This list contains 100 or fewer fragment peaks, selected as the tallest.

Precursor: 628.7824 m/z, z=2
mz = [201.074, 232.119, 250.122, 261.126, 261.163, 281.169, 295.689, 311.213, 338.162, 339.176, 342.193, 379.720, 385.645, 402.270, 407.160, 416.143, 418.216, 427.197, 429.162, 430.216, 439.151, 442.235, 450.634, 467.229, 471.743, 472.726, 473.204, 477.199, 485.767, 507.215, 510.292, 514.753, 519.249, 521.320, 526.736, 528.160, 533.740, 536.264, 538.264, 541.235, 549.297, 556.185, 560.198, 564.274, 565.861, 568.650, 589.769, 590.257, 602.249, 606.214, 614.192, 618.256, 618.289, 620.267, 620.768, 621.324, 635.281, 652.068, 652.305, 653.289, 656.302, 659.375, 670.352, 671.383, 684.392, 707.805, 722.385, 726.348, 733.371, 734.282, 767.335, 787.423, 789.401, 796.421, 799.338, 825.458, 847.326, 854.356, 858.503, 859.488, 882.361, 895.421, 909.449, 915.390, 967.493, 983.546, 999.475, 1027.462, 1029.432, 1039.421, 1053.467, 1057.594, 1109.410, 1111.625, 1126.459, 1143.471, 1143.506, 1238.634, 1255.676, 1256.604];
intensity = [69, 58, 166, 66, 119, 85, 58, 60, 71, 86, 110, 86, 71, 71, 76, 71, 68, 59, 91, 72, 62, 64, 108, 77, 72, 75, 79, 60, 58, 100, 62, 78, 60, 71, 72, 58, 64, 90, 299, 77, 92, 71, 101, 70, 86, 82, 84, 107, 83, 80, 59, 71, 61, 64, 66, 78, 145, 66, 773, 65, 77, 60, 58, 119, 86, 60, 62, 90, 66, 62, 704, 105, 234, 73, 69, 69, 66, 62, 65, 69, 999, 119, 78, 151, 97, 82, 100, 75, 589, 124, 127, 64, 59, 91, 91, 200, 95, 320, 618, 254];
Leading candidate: LNFDDNAEYR
Confidence in the match: confident, 99%
Chemical formula: C54H77N15O20
Theoretical neutral mass: 1255.5469 Da
Bonds covered: 7 of 9
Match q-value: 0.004
From protein: Succinate--CoA ligase [ADP-forming] subunit beta, mitochondrial (PBANKA_1013200, A0A509AMQ5)
Location: 273-282
Organism: Plasmodium berghei
Observed mass: 1255.550 Da
Residues whose order the peaks leave open: E8-R10
Labelled peaks:
  467.23 y_3
  538.26 y_4
  652.31 y_5
  767.34 y_6
  882.36 y_7
  1029.43 y_8
  1143.47 y_9
  635.28 y_5-NH3
  473.20 b_4-NH3
  620.27 prec-NH3(2+)
  416.14 int. DDNA
  620.77 prec-NH3(2+) iso1

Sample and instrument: Peptides were generated by digestion with trypsin. Run on timsTOF Pro.